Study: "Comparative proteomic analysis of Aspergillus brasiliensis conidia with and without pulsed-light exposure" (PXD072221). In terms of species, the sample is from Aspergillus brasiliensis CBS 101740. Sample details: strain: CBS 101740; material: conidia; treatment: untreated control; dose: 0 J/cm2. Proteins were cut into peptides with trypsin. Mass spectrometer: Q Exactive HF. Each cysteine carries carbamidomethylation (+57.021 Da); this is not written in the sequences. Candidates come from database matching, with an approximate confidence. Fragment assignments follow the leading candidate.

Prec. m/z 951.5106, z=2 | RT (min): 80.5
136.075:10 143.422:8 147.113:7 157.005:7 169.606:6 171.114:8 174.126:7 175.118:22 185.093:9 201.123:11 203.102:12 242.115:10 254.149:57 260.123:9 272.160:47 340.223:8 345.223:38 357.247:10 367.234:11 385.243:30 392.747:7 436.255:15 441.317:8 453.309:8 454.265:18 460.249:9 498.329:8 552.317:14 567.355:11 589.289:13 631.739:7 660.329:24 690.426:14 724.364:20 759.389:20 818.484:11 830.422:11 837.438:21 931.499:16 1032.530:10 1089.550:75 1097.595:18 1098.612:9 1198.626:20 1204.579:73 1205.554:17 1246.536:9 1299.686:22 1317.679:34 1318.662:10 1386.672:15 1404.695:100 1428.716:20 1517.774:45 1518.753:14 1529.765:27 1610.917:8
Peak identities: 175.12 = y1, 345.22 = y3, 460.25 = y4, 589.29 = y5, 660.33 = y6, 759.39 = y7, 1032.53 = y10, 1089.55 = y11, 1204.58 = y12, 1404.70 = y14, 1517.77 = y15, 272.16 = b3, 385.24 = b4, 498.33 = b5, 1386.67 = y14-18, 254.15 = b3-18, 367.23 = b4-18, 567.36 = b6-18, 357.25 = a4, 171.11 = internal AV, 185.09 = internal TT-18, 201.12 = internal SI, 203.10 = internal TT, 242.12 = internal GTT-18, 260.12 = internal GTT
Peptide: ASILLSLDGTTAVAEDIGR 0.99
Mods: none
Molecular formula: C81H140N22O30
Error: -2.1 ppm
Bond coverage: 12 of 18
Source protein: mitochondrial processing peptidase (ASPBRDRAFT_52481, A0A1L9URW4)
Location: 711-729
Organism: Aspergillus brasiliensis
Measured neutral mass: 1901.007 Da